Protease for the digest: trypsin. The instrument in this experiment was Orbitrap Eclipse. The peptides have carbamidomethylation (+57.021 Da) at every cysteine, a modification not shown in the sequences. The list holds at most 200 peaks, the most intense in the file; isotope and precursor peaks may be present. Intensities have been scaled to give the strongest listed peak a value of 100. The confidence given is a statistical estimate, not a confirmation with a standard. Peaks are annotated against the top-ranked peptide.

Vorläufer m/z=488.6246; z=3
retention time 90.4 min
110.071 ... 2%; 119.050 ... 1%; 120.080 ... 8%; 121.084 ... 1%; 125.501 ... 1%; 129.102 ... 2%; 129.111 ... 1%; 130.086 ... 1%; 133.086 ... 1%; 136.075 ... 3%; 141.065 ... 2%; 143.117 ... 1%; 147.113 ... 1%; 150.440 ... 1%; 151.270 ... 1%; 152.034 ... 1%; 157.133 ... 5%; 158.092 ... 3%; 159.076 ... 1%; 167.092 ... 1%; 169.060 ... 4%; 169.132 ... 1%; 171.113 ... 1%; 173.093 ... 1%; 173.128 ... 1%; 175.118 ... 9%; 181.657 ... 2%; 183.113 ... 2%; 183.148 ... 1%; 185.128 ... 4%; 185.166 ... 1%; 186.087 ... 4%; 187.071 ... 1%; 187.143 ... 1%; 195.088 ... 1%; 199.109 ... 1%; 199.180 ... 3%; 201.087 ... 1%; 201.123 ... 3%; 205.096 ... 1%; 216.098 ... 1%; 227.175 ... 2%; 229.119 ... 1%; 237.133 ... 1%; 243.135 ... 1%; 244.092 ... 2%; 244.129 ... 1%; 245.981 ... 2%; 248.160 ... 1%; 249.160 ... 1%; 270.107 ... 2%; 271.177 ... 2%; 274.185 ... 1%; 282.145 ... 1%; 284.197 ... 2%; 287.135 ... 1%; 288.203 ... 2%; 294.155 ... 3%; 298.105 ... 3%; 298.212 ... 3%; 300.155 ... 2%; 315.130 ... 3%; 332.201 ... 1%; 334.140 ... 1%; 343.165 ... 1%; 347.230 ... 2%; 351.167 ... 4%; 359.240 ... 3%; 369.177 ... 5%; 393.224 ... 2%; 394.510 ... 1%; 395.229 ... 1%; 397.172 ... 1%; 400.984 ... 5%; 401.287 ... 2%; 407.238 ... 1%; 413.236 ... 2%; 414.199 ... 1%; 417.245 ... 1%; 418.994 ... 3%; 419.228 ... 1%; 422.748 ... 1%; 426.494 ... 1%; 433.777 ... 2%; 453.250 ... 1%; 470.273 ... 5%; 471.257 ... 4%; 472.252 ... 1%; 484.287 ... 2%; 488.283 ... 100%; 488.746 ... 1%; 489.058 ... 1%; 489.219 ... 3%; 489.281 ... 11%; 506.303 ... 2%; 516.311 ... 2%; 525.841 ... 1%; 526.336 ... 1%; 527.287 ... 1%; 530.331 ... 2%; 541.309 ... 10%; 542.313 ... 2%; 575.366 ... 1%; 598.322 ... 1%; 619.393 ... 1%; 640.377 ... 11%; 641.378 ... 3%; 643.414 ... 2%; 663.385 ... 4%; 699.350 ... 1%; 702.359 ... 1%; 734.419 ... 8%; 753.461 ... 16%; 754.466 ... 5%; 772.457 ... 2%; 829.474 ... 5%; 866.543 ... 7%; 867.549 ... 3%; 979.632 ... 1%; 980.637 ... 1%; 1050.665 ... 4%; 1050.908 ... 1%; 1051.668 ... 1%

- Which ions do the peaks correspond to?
  147.11 -> y1 +K, 248.16 -> y2 +T, 347.23 -> y3 +V, 484.29 -> y4 +H, 541.31 -> y5 +G, 640.38 -> y6 +V, 753.46 -> y7 +L, 866.54 -> y8 +I, 433.78 -> y8²⁺, 979.63 -> y9 +L, 1050.67 -> y10 +A, 525.84 -> y10²⁺, 575.37 -> y11²⁺ +V, 186.09 -> b2 +AN, 315.13 -> b3 +E, 414.20 -> b4 +V, 598.32 -> b6 +AL, 129.10 -> y1-H2O, 130.09 -> y1-NH3, 169.06 -> b2-NH3, 298.11 -> b3-NH3, 397.17 -> b4-NH3, 158.09 -> a2, 287.14 -> a3, 282.15 -> internal EVA-H2O, 284.20 -> internal VAL, 294.16 -> internal VGH, 298.21 -> internal ALI, 300.16 -> internal EVA, 393.22 -> internal VGHV, 407.24 -> internal LVGH, 413.24 -> internal EVAL, 110.07 -> H immonium, 542.31 -> y5 13C, 641.38 -> y6 13C, 754.47 -> y7 13C, 867.55 -> y8 13C, 980.64 -> y9 13C, 1051.67 -> y10 13C

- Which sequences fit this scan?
  ANEVALILVGHVTK (99%)
Probable co-eluting peptide: SGVAFDILR, charge 2, m/z 489.28; its peaks: 175.12 -> y1, 244.13 -> b3, 288.20 -> y2, 401.29 -> y3, 516.31 -> y4, 663.39 -> y5, 734.42 -> y6